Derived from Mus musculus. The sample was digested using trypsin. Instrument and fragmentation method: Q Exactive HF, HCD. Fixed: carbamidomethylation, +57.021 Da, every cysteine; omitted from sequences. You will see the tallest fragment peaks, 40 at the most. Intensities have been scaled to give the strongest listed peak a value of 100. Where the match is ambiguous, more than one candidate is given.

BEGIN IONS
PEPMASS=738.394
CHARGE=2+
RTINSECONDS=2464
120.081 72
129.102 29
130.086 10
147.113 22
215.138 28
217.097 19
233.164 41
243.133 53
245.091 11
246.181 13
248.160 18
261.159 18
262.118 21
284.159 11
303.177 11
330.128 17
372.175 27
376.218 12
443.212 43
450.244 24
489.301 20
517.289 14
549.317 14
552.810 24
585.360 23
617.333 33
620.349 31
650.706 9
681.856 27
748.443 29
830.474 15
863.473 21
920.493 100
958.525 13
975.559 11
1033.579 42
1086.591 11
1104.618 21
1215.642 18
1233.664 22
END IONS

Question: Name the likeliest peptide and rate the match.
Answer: IEEALGDKAVFAGR
Assignment confidence: very high, 99%

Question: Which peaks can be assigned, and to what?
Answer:
imm. F	120.081
a2	215.138
b2	243.133
y3	303.177
int. EEA	330.128
b3	372.175
b4	443.212
y4	450.244
y10^2	517.289
y5	549.317
y11^2	552.810
y12^2	617.333
y6	620.349
y13^2	681.856
y7	748.443
y8	863.473
y9	920.493
y10	1033.579
y11-H2O	1086.591
y11	1104.618
y12-H2O	1215.642
y12	1233.664

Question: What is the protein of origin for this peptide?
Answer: Beta-enolase (Eno3, P21550), residues 413 to 426.

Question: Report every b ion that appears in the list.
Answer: b2, b3 and b4.

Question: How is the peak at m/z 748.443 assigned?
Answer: m/z 748.443, ion y7, the last 7 residues (KAVFAGR), charge 1+.